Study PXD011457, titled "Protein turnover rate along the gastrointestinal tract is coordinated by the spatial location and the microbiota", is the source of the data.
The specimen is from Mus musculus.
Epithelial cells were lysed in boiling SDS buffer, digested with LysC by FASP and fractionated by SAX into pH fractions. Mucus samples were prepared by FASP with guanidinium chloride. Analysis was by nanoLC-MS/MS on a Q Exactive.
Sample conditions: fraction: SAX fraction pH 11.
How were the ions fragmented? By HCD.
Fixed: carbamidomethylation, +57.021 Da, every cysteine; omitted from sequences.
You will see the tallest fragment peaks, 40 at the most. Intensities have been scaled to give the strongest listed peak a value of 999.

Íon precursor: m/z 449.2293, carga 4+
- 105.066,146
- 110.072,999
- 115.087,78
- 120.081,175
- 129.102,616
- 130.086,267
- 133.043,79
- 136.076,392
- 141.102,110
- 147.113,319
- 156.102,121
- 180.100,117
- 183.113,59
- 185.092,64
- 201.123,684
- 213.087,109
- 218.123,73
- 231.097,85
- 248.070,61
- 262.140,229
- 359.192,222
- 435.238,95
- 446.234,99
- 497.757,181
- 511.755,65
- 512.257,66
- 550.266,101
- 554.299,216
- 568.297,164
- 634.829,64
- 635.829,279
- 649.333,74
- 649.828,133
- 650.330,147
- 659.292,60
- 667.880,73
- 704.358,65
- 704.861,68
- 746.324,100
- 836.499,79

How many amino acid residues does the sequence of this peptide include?
It contains 14 residues.

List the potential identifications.
AAYRRLCMLYHPDK
Confidence in the match: 99%

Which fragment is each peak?
Imm-H = 110.072, a2 = 115.087, y1-18 = 129.102, y1-17 = 130.086, Imm-C(cam) = 133.043, Imm-Y = 136.076, y1 = 147.113, y3^2 = 180.100, internal-PD-28 = 185.092, internal-PD = 213.087, y2 = 262.140, y3 = 359.192, b7^2 = 446.234, b8^2 = 511.755, b8^2 isotope = 512.257, b9^2 = 568.297, b10^2 = 649.828, b10^2 isotope = 650.330

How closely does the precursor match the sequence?
Calculated m/z 449.2289 implies an error of +0.9 ppm.

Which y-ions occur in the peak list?
y1, y2 and y3.

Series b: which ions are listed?
b7, b8, b9 and b10.